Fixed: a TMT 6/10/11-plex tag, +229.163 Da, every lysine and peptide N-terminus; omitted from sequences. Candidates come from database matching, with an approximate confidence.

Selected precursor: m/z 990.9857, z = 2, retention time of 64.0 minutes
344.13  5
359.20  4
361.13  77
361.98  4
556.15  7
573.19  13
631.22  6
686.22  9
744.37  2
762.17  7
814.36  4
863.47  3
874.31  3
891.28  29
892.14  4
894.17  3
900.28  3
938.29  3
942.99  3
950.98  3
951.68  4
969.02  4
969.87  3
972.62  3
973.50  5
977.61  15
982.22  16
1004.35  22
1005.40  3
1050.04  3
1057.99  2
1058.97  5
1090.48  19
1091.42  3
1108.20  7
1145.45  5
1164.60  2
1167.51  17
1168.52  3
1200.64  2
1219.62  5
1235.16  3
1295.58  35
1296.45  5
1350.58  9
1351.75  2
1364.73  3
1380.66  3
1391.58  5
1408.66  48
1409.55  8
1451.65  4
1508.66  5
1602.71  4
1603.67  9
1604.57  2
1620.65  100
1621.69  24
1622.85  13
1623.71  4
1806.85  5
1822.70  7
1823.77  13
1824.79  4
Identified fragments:
| m/z | ion |
|---|---|
| 344.13 | y(2)-NH3 |
| 359.20 | b(1) |
| 361.13 | y(2) |
| 361.98 | y(2) isotope |
| 556.15 | y(4)-NH3 |
| 573.19 | y(4) |
| 631.22 | b(4) |
| 686.22 | y(5) |
| 744.37 | b(5)-H2O |
| 762.17 | b(5) |
| 814.36 | y(6) |
| 863.47 | a(6) |
| 874.31 | b(6)-NH3 |
| 891.28 | b(6) |
| 892.14 | b(6) isotope |
| 982.22 | parent-H2O^2+ |
| 1004.35 | b(7) |
| 1005.40 | b(7) isotope |
| 1090.48 | y(8) |
| 1091.42 | y(8) isotope |
| 1167.51 | b(8) |
| 1168.52 | b(8) isotope |
| 1219.62 | y(9) |
| 1295.58 | b(9) |
| 1296.45 | b(9) isotope |
| 1350.58 | y(10) |
| 1351.75 | y(10) isotope |
| 1380.66 | a(10) |
| 1391.58 | b(10)-NH3 |
| 1408.66 | b(10) |
| 1409.55 | b(10) isotope |
| 1451.65 | y(11) |
| 1508.66 | y(12) |
| 1602.71 | b(12)-H2O |
| 1603.67 | b(12)-NH3 |
| 1604.57 | b(12)-NH3 isotope |
| 1620.65 | b(12) |
| 1621.69 | b(12) isotope |
| 1806.85 | b(13) |
Call: ENGTMEIYQLPDWR
How sure: 0.99
Formula: C85[13C]4H134N21[15N]O27S; Calculated mass: 1979.9614 Da; Error: -2.3 ppm; Matched intensity: 81%; Bond coverage: 12 of 13; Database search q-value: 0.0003; Organism: Homo sapiens; Residues whose order the peaks leave open: P11-D12

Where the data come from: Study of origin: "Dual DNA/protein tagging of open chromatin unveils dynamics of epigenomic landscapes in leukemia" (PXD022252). The sample was obtained from Homo sapiens. The sample was digested using trypsin. Instrument and fragmentation method: LTQ Orbitrap, CID. The fragment scans are low resolution (about ±0.5 m/z).